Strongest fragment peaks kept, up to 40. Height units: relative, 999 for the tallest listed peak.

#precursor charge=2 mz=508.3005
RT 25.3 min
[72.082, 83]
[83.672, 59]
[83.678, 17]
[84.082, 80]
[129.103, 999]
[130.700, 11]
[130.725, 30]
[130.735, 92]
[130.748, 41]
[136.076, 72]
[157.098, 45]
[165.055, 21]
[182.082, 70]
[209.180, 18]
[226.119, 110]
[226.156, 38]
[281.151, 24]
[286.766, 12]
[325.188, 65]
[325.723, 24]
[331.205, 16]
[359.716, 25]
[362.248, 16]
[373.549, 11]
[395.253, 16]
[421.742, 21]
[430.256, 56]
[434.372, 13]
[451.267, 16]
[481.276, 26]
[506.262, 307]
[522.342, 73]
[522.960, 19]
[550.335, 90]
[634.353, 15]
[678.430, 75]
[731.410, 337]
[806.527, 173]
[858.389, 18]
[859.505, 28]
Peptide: GVKPKPQVY
Reliability: 99%
Mods: none
Precursor error: +0.2 ppm
Backbone bonds with an ion: 6 of 8
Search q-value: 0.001
Protein match: 2'-5'-oligoadenylate synthase 3 (OAS3, Q9Y6K5)
Position in protein: 159-167
Organism: Homo sapiens
Fragment ions:
72.082 → immonium V
84.082 → immonium K-NH3
129.103 → a(2)
136.076 → immonium Y
157.098 → b(2)
182.082 → y(1)
226.119 → internal-PQ
226.156 → internal-KP
281.151 → y(2)
325.188 → internal-PQV
359.716 → b(7)-NH3^2
421.742 → y(7)-NH3^2
430.256 → y(7)^2
451.267 → internal-PKPQ
506.262 → y(4)
550.335 → internal-PKPQV
634.353 → y(5)
731.410 → y(6)
859.505 → y(7)

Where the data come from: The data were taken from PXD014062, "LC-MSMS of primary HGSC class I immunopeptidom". Taxonomy: Homo sapiens. Experimental condition: material: ovarian tumor tissue; clinical group: high-grade serous ovarian carcinoma; extract: MHC class I immunoprecipitated peptides (W6/32). Digestion protocol: none (no protease). Spectra were acquired on Q Exactive HF.